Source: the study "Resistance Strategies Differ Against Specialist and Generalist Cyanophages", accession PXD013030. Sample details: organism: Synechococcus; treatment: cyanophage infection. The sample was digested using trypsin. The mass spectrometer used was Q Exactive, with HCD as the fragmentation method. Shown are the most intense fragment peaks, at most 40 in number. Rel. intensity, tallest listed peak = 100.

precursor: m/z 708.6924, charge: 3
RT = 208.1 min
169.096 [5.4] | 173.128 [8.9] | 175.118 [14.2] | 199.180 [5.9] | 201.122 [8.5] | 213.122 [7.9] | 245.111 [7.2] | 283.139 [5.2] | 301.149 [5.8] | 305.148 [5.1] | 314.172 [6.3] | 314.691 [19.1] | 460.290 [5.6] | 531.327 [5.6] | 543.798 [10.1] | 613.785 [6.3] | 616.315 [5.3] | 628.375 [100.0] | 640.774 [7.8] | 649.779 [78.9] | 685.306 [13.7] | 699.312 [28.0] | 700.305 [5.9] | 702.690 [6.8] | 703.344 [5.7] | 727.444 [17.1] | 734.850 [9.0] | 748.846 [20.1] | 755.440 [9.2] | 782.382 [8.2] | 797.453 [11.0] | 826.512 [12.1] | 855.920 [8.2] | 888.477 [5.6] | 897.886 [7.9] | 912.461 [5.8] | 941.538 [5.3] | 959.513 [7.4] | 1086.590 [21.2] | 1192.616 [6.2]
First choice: ATQIFPDTLSADVVPALTAR plus a calcium ion in place of two protons (+37.947 Da), site not determined (90%)
Matched peaks:
169.096 [5.4] (int. PA) | 173.128 [8.9] (int. LS-CO) | 175.118 [14.2] (y1) | 199.180 [5.9] (none) | 201.122 [8.5] (int. LS) | 213.122 [7.9] (none) | 245.111 [7.2] (none) | 283.139 [5.2] (b3-H2O) | 301.149 [5.8] (b3) | 305.148 [5.1] (none) | 314.172 [6.3] (int. DVV) | 314.691 [19.1] (y6(2+)) | 460.290 [5.6] (y4) | 531.327 [5.6] (y5) | 543.798 [10.1] (none) | 613.785 [6.3] (none) | 616.315 [5.3] (none) | 628.375 [100.0] (y6) | 640.774 [7.8] (none) | 649.779 [78.9] (none) | 685.306 [13.7] (none) | 699.312 [28.0] (none) | 700.305 [5.9] (none) | 702.690 [6.8] (parent-H2O(3+)) | 703.344 [5.7] (none) | 727.444 [17.1] (y7) | 734.850 [9.0] (none) | 748.846 [20.1] (none) | 755.440 [9.2] (none) | 782.382 [8.2] (y15(2+)) | 797.453 [11.0] (none) | 826.512 [12.1] (y8) | 855.920 [8.2] (y16(2+)) | 888.477 [5.6] (none) | 897.886 [7.9] (none) | 912.461 [5.8] (y17(2+)) | 941.538 [5.3] (y9) | 959.513 [7.4] (none) | 1086.590 [21.2] (none) | 1192.616 [6.2] (none)